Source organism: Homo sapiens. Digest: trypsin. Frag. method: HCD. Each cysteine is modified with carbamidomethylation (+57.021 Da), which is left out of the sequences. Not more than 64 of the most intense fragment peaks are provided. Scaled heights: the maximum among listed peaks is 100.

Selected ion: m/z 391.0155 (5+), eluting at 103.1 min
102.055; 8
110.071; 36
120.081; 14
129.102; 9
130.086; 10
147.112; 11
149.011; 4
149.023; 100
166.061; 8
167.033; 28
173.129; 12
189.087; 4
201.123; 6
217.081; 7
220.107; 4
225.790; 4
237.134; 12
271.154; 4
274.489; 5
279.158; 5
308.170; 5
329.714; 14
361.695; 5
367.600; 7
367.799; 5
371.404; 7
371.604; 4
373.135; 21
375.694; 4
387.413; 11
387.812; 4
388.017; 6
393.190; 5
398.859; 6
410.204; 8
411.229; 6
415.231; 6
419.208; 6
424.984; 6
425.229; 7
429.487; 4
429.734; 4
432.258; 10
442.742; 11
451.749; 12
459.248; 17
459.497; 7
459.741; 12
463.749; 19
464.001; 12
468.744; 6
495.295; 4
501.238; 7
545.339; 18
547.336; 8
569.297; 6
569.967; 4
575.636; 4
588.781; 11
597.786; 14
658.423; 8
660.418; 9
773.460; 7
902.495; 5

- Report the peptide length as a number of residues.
  A total of 16 residues.

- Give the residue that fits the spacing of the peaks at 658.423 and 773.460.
  A difference of 115.037 is observed; it matches aspartate (D), residue mass 115.027.

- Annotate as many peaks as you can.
  102.055 [immonium E], 110.071 [immonium H], 120.081 [immonium F], 129.102 [y1-H2O], 130.086 [y1-NH3], 147.112 [y1], 237.134 [b2], 329.714 [y5++], 387.413 [parent-H2O^5], 415.231 [y3-NH3], 425.229 [b7++], 432.258 [y3], 442.742 [y7-H2O++], 451.749 [y7++], 459.741 [b8-H2O++], 468.744 [b8++], 545.339 [y4], 658.423 [y5], 773.460 [y6], 902.495 [y7]

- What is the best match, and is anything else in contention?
    VHTARFHSLEDLIREK [very high]

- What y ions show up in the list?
  y1, y3, y4, y5, y6 and y7.

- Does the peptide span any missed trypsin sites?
  Uncut after R5 and R14; total 2.

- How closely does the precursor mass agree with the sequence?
  theoretical_mz=391.0160; error=-1.2 ppm.

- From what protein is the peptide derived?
  Protein LRATD1 (LRATD1, Q96KN4), residues 254 to 269.